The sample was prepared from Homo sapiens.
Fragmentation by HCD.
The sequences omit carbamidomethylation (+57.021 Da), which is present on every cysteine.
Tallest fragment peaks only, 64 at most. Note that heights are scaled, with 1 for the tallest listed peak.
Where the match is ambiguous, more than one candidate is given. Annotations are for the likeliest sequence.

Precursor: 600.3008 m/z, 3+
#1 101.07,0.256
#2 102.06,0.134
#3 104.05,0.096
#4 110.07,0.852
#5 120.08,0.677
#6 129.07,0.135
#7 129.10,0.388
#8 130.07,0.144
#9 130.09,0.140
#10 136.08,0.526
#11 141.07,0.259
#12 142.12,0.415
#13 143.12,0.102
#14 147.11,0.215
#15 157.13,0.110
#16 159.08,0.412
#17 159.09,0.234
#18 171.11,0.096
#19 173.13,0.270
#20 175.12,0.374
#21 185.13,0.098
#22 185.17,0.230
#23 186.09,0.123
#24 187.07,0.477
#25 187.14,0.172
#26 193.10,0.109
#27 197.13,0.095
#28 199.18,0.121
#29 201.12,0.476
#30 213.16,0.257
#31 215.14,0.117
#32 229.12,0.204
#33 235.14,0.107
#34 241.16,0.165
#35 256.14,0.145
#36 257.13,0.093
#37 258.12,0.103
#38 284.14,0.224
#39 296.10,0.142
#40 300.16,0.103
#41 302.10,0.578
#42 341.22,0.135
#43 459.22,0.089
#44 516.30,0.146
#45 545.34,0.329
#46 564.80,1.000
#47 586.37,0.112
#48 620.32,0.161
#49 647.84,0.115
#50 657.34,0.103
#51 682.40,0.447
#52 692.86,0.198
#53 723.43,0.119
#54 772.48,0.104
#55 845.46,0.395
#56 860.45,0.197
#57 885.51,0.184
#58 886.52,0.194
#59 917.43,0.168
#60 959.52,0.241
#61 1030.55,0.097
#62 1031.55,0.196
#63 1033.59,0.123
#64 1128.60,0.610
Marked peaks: 175.12 -> y1, 545.34 -> y5, 682.40 -> y6, 845.46 -> y7, 1031.55 -> y8, 1128.60 -> y9, 564.80 -> y9^2+, 657.34 -> y11^2+, 692.86 -> y12^2+, 187.07 -> b2, 302.10 -> b3, 620.32 -> y10-NH3^2+, 159.08 -> a2, 129.07 -> int(AG), 143.12 -> int(GL-CO), 157.13 -> int(LA-CO), 171.11 -> int(GL), 173.13 -> int(LS-CO), 185.13 -> int(LA), 186.09 -> int(GQ), 201.12 -> int(LS), 229.12 -> int(DL), 256.14 -> int(PW-CO), 257.13 -> int(AGQ), 284.14 -> int(PW), 300.16 -> int(DLA), 101.07 -> immonium Q, 102.06 -> immonium E, 110.07 -> immonium H, 136.08 -> immonium Y, 159.09 -> immonium W
Likeliest peptide: GEDLAGQPWYHGLLSR
Estimated probability: 99%
Competing matches: none close
Mods: none | Calculated monoisotopic mass: 1797.8798 Da | Precursor error: +0.4 ppm | From protein: SH2 domain-containing protein 3A (SH2D3A, Q9BRG2) | Position in protein: 7-22 | Residues whose order the peaks leave open: G1-E2, G6-Q7, G12-S15